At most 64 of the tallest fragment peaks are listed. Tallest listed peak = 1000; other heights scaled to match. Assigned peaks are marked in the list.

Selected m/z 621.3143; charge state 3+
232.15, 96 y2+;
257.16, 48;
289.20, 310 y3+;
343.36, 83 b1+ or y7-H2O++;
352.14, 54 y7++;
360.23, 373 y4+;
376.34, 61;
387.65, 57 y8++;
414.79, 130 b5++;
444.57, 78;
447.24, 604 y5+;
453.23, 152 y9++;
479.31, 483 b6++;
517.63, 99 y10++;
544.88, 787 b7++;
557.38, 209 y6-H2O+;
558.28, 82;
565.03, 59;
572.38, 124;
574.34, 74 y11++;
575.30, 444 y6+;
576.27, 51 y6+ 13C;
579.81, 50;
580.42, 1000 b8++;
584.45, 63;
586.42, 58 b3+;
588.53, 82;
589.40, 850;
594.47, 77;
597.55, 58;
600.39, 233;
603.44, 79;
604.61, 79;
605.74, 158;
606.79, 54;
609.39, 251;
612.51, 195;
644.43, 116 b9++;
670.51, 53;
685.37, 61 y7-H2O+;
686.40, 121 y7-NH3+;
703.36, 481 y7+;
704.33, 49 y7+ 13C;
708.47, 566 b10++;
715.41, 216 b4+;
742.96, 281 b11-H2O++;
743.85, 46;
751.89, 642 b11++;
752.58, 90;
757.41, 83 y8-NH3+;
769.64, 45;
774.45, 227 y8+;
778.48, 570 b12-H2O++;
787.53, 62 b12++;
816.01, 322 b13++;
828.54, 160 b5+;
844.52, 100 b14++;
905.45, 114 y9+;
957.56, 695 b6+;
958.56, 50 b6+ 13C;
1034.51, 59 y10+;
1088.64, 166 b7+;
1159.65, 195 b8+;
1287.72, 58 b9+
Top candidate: (+229.16)-LENELEMAQQSAGGR (prob. 99%)
Calculated monoisotopic mass: 1860.9203 Da; Mass error: +0.4 ppm; Protein: Centrosomal protein of 290 kDa (CEP290, O15078); Residues: 94-108; Protein's organism: Homo sapiens; Order not fixed by the main ion series: L1-N3

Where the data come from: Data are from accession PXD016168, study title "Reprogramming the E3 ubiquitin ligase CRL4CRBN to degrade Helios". Species: Homo sapiens. Urea lysis, reduction/alkylation, methanol/chloroform precipitation, LysC/trypsin digestion, TMT 11-plex labelling, high-pH reversed-phase fractionation into 24 pooled fractions; nanoLC 190 min gradient on Orbitrap Fusion Lumos. Sample details: run type: fraction series; strain: Jurkat; material: cells; health: T-cell acute lymphoblastic leukemia cell line; time: 4 hours; tmt channels: vehicle (DMSO) x3, ALV1 1 µM, ALV2 1 µM; fraction: 22. Protease used: trypsin. Mass spectrometer Orbitrap Fusion Lumos, fragmentation CID. MS2 resolution: low (0.5 m/z tolerance).